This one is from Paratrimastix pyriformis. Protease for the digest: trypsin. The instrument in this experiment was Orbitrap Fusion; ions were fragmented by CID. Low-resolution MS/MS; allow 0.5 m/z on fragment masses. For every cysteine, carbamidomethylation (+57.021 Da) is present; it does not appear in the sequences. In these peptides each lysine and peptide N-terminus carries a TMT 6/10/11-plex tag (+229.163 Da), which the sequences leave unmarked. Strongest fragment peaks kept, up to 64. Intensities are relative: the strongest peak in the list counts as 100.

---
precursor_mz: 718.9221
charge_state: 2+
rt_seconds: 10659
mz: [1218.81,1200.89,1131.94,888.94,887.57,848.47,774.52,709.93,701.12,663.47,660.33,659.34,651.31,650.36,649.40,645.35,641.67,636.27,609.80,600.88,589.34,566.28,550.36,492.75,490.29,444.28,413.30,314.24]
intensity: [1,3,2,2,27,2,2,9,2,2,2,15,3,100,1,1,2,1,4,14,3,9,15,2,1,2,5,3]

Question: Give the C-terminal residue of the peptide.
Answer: Threonine, symbol T.

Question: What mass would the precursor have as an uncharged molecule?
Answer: Multiplying (m/z − 1.00728) by 2 gives a neutral mass of 1435.830 Da.

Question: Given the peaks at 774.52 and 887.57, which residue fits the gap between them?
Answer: Spacing 113.05 -> leucine or isoleucine (L/I), residue mass 113.08.

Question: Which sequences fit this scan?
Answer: LFVANLPFSVT
Estimated confidence: 99%
Competing matches: none close

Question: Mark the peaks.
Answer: y5 at 550.36, y8 at 848.47, b3 at 589.34, b5 at 774.52, b6 at 887.57, b8 at 1131.94, b9 at 1218.81, y6-H2O at 645.35, b9-H2O at 1200.89, p-H2O²⁺ at 709.93